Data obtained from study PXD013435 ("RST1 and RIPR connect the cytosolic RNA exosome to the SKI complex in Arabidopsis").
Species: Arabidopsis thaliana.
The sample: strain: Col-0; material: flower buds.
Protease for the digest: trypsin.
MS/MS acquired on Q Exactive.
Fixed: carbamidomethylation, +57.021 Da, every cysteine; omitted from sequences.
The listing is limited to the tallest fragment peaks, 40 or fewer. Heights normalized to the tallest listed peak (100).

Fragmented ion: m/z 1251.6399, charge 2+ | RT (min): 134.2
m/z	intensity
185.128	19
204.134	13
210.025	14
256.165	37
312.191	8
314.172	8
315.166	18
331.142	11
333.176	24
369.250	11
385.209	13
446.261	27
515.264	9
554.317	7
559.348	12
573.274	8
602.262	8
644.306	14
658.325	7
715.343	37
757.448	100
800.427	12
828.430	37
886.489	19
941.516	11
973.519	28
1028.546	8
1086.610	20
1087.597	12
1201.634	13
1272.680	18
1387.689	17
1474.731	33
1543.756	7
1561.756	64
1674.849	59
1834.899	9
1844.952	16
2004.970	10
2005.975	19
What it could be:
1. AIALECGILSSDADLSEPTLIEGK (prob. 0.99)
Elemental formula: C107H180N26O40S | Theoretical neutral mass: 2501.2571 Da | Share of listed intensity explained: 88% | Bond coverage: 20 of 23 | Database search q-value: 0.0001 | Neutral mass: 2501.265 Da
Interpreted peaks:
y7: 757.448
y15: 1561.756
y16: 1674.849
b3: 256.165
b7: 715.343
b8: 828.430
y14: 1474.731
y9: 973.519
y4: 446.261
y3: 333.176
y10: 1086.610
y8: 886.489
y19 13C: 2005.975
b2: 185.128
y3-H2O: 315.166
y12: 1272.680
y13: 1387.689
y18: 1844.952
y2: 204.134
y11: 1201.634
y5: 559.348
b4: 369.250
CGI internal: 331.142
b9: 941.516
y19: 2004.970
b10: 1028.546
ALE internal: 314.172
PTL internal: 312.191
y15-H2O: 1543.756
PTLIE internal: 554.317
b6: 658.325